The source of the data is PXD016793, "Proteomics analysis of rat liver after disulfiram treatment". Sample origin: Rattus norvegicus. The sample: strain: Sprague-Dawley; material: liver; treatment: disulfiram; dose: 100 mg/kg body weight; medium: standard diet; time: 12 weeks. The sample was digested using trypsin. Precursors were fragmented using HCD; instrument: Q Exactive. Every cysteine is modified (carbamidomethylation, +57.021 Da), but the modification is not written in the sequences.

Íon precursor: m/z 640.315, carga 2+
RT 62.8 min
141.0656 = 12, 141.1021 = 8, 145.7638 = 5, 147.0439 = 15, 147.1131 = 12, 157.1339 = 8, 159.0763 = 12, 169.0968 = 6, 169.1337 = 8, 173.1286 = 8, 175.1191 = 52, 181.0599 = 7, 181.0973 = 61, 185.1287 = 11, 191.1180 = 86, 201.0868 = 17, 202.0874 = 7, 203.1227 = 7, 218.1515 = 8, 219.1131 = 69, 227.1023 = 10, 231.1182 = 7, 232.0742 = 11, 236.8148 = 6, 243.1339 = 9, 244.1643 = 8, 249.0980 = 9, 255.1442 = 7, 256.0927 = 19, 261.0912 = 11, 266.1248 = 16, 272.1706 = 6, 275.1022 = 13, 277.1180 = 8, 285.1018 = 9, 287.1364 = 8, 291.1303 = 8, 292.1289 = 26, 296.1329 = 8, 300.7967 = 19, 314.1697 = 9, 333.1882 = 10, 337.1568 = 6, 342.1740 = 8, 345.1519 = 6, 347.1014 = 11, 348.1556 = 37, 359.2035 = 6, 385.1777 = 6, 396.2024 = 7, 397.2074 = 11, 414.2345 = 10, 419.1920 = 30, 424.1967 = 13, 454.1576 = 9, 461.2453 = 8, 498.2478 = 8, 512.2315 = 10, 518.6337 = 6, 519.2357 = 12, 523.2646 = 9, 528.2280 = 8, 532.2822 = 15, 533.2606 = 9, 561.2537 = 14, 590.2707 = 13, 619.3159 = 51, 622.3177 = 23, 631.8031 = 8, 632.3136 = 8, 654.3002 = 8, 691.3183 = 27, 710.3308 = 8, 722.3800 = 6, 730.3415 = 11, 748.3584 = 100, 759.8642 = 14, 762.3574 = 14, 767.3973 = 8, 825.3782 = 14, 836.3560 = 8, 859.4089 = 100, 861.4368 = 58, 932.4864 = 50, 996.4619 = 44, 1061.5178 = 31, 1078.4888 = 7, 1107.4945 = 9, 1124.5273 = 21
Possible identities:
  AFEAIESAQSAR (almost certain)
Modifications: none
Protein match: Vacuolar protein sorting 13 homolog C (Vps13c, A0A8I5ZMR7)
Location: 3694-3705
Taxon: Rattus norvegicus
Assigned peaks: {"748.3584": "b7", "191.1180": "a2", "219.1131": "b2", "861.4368": "y8", "175.1191": "y1", "619.3159": "y6", "932.4864": "y9", "348.1556": "b3", "1061.5178": "y10", "419.1920": "b4", "532.2822": "b5", "730.3415": "b7-18", "333.1882": "y3", "314.1697": "int. EAI", "631.8031": "precursor-17^2+", "461.2453": "y4", "287.1364": "int. SAQ"}
Looks chimeric with: YQGTDCALMVSAHQHPATACSPR, charge 4, m/z 640.29; its peaks: y2 272.1706, b2 292.1289, y3 359.2035, y4 519.2357, y5 590.2707, y6 691.3183, y7 762.3574, y8 859.4089, y9 996.4619, y10 1124.5273